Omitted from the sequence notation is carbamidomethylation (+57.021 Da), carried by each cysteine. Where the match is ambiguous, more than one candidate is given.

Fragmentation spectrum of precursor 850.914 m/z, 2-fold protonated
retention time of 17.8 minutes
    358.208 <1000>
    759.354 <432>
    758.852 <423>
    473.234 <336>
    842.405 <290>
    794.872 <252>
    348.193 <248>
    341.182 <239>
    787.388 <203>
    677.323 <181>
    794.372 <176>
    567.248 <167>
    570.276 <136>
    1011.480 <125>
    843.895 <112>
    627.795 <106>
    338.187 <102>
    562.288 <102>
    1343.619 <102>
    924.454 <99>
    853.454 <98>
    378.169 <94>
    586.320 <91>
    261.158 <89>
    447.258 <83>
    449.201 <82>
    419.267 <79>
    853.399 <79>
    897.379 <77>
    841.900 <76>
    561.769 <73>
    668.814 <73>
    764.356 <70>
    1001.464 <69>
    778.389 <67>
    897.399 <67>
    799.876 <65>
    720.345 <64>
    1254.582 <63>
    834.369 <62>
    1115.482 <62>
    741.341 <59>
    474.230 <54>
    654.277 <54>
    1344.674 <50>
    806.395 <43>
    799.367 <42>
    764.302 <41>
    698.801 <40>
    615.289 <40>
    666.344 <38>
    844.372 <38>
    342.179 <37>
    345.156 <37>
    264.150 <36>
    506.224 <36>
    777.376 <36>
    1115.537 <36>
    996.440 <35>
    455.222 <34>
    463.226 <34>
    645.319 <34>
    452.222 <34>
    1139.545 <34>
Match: IAYVDQSHSNIDPNK
Match confidence: 0.99
Formula: C73H113N21O26 | Calculated monoisotopic mass: 1699.8166 Da | Explained intensity: 75% | Bond coverage: 13 of 14 | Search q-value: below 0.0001 | Neutral mass: 1699.813 Da | Order taken from the database: N14-K15
Peak labels:
    358.208 <1000> = y3+
    759.354 <432> = y13++ isotope
    758.852 <423> = y13++
    473.234 <336> = y4+
    842.405 <290> = precursor-NH3++
    794.872 <252> = y14++ isotope
    348.193 <248> = b3+
    341.182 <239> = y3-NH3+
    787.388 <203> = y7+
    677.323 <181> = y12++
    794.372 <176> = y14++
    567.248 <167> = ?
    570.276 <136> = y10++
    1011.480 <125> = y9+
    843.895 <112> = ?
    627.795 <106> = y11++
    338.187 <102> = ?
    562.288 <102> = b5+
    1343.619 <102> = b12+
    924.454 <99> = y8+
    853.454 <98> = ?
    378.169 <94> = ?
    586.320 <91> = y5+
    261.158 <89> = y2+
    447.258 <83> = b4+
    449.201 <82> = b8-NH3++
    419.267 <79> = a4+
    853.399 <79> = ?
    897.379 <77> = ?
    841.900 <76> = precursor-H2O++
    561.769 <73> = y10-NH3++
    668.814 <73> = y12-NH3++
    764.356 <70> = ?
    1001.464 <69> = b9+
    778.389 <67> = ?
    897.399 <67> = b8-NH3+
    799.876 <65> = ?
    720.345 <64> = ?
    1254.582 <63> = y11+
    834.369 <62> = ?
    1115.482 <62> = ?
    741.341 <59> = ?
    474.230 <54> = ?
    654.277 <54> = ?
    1344.674 <50> = ?
    806.395 <43> = ?
    799.367 <42> = ?
    764.302 <41> = ?
    698.801 <40> = ?
    615.289 <40> = ?
    666.344 <38> = ?
    844.372 <38> = ?
    342.179 <37> = ?
    345.156 <37> = ?
    264.150 <36> = ?
    506.224 <36> = internal-YVDQ
    777.376 <36> = b7+
    1115.537 <36> = ?
    996.440 <35> = ?
    455.222 <34> = y4-H2O+
    463.226 <34> = ?
    645.319 <34> = ?
    452.222 <34> = internal-HSNI
    1139.545 <34> = y10+

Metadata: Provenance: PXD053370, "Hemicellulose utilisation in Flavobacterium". The sample was prepared from Flavobacterium sp. F52. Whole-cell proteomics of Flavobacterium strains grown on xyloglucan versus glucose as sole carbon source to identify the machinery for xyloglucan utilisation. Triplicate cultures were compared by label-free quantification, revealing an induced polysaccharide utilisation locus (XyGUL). Experimental condition: strain: DSM2064 (UW101); material: whole cells; medium: minimal A medium with xyloglucan. Peptides were produced with trypsin as the protease. The data come from Orbitrap Fusion.